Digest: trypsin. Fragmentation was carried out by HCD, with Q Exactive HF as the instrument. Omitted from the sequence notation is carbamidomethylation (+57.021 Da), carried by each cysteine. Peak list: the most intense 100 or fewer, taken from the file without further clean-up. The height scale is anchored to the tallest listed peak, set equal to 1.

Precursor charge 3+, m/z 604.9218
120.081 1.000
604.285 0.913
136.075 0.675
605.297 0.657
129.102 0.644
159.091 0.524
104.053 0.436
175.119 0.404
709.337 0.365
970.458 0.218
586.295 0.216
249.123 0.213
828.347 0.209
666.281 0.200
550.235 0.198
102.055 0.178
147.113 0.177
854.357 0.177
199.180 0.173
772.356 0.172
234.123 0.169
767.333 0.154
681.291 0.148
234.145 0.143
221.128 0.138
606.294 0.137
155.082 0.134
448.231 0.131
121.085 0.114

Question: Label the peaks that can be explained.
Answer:
104.053 imm. M
120.081 imm. F
121.085 imm. F isotope
129.102 y1-H2O
136.075 imm. Y
147.113 y1
155.082 PG internal
221.128 a2
234.145 y2
249.123 b2
666.281 y6
681.291 b6
767.333 y7
828.347 b7
854.357 y8

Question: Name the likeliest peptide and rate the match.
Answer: FTYDPGFMSTASCNSK
Confidence: 99%

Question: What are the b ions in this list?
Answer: b2, b6 and b7.